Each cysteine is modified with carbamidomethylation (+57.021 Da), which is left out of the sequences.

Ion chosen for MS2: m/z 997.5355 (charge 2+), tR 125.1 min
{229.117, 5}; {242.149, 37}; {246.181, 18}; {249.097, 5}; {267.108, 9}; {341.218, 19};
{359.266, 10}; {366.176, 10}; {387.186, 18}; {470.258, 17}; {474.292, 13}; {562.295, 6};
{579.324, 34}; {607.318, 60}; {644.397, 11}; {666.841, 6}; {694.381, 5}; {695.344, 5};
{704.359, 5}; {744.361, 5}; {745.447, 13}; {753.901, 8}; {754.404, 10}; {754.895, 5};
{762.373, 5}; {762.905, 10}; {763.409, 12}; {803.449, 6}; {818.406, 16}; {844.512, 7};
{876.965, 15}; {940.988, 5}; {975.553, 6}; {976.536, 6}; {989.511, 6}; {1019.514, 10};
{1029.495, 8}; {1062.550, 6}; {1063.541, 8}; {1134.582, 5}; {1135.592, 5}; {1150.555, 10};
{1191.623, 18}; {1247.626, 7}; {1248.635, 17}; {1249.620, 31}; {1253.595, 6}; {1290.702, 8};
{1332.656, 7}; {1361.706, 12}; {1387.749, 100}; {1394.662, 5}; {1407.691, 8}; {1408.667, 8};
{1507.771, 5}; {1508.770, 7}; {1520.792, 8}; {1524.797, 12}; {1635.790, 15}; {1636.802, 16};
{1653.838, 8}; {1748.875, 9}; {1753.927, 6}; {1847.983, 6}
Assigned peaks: 229.117 int VE | 242.149 b2 | 246.181 y2 | 249.097 int EH-H2O | 267.108 int EH | 341.218 b3 | 359.266 y3 | 366.176 int VEH | 387.186 int TGID | 470.258 b4 | 474.292 y4 | 579.324 a5 | 607.318 b5 | 644.397 y6 | 666.841 b12-H2O 2+ | 694.381 y13 2+ | 695.344 b13-H2O 2+ | 704.359 b6 | 745.447 y7 | 753.901 y14-H2O 2+ | 754.404 y14-NH3 2+ | 762.905 y14 2+ | 763.409 y14 2+ isotope | 803.449 b7 | 818.406 b15 2+ | 844.512 y8 | 876.965 y16 2+ | 940.988 y17 2+ | 975.553 y9 | 1019.514 b9 | 1150.555 b10 | 1191.623 y11 | 1249.620 b11 | 1290.702 y12 | 1332.656 b12-H2O | 1387.749 y13 | 1407.691 b13 | 1507.771 y14-NH3 | 1508.770 y14-NH3 isotope | 1520.792 b14 | 1524.797 y14 | 1635.790 b15 | 1636.802 y15-NH3 | 1653.838 y15 | 1748.875 b16 | 1847.983 b17
Best match: IQVEHPVSEMVTGIDIVK
Confidence in the match: 99%
Other candidates: none close
Modified residues: none
Monoisotopic mass: 1993.0554 Da
Error: +0.5 ppm
Matched intensity: 84%
Protein: Pyruvate carboxylase n-terminal domain (pycB, O67483)
Measured neutral mass: 1993.056 Da
Residues whose order the peaks leave open: S8-E9

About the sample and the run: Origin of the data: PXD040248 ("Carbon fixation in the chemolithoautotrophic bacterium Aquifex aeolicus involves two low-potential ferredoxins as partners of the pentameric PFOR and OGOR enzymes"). The sample was prepared from Aquifex aeolicus. Sample conditions: strain: VF5; material: cells; medium: SME mineral medium with thiosulfate under H2/CO2; time: late exponential phase; extract: total protein extract (5% SDS), S-Trap digestion. The digest was prepared with trypsin. Setup: Q Exactive, HCD.